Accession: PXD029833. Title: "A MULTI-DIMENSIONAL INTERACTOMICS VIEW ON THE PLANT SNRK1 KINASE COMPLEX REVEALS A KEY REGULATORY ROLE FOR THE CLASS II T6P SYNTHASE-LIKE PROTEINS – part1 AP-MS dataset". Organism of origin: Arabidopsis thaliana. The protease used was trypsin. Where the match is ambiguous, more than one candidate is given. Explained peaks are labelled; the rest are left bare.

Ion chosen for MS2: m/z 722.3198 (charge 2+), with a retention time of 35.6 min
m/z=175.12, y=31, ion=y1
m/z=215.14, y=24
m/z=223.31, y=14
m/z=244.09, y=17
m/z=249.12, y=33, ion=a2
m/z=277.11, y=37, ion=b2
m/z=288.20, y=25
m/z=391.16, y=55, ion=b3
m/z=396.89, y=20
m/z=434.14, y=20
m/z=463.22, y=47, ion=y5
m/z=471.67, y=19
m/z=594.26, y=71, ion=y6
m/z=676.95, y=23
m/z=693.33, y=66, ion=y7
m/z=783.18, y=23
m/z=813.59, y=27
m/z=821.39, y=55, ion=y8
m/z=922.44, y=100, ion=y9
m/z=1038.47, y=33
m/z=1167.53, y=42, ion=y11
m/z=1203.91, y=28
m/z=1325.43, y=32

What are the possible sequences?
FENMTQVMGGSSR
Confidence: 99%

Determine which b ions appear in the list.
b2 and b3.

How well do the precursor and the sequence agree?
The mass error is -2.2 ppm, as the calculated m/z is 722.3214.

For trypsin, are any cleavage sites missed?
No missed cleavages.